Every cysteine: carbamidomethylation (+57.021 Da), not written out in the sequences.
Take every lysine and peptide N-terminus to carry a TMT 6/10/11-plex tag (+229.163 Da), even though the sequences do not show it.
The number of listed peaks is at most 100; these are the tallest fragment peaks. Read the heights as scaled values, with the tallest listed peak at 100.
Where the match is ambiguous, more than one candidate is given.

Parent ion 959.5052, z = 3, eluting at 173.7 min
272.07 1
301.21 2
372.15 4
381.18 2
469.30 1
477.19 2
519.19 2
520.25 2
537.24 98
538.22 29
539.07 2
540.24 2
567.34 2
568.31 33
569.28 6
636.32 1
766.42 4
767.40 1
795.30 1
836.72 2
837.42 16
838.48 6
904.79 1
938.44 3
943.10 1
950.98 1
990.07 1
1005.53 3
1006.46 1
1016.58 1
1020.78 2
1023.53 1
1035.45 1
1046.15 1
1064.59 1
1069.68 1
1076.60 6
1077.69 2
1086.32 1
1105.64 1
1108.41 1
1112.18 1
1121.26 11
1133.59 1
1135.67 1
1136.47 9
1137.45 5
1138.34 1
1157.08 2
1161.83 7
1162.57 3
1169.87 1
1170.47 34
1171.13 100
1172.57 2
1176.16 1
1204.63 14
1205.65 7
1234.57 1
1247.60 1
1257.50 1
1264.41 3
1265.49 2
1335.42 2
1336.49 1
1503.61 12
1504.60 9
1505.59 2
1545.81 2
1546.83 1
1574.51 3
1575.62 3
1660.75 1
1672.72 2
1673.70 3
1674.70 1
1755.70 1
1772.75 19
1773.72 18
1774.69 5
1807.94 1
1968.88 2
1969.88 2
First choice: AAPVPTAPAAGAPLMDFGNDFVPPAPR
Match probability: 99%
PTMs: only the fixed ones | Chemical formula: C129[13C]4H203N32[15N]O36S | Mass error: +1.5 ppm | Intensity explained: 52% | Bond coverage: 12 of 26 | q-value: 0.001 | Taxon: Homo sapiens | Measured neutral mass: 2875.494 Da | Peptide ends: one end was not made by the enzyme | Order taken from the database: A1-A2, P3-V4, P5-T6, P8-A9, G11-A12, L14-M15, D16-F17, G18-F21, P23-R27
Identified fragments: b2 = 372.15; y5 = 537.24; y5+i = 538.22; b4 = 568.31; b4+i = 569.28; b6 = 766.42; b6+i = 767.40; b7 = 837.42; b7+i = 838.48; b9 = 1005.53; b9+i = 1006.46; b10 = 1076.60; b10+i = 1077.69; b21²⁺ = 1121.26; b22²⁺ = 1170.47; b12 = 1204.63; b12+i = 1205.65; b15 = 1545.81; b15+i = 1546.83; y14 = 1575.62; y15 = 1672.72; b17 = 1807.94

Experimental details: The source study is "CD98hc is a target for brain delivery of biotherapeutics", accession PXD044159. The analysed material came from Homo sapiens. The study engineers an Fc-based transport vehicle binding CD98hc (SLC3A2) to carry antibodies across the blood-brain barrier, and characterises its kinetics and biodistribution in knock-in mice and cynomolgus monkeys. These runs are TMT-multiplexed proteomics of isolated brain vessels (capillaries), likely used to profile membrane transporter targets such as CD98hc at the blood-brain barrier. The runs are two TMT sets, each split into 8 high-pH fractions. Proteins were cut into peptides with trypsin. Acquisition details: instrument Orbitrap Fusion, fragmentation CID. Fragment masses are of low resolution, good to about 0.5 m/z.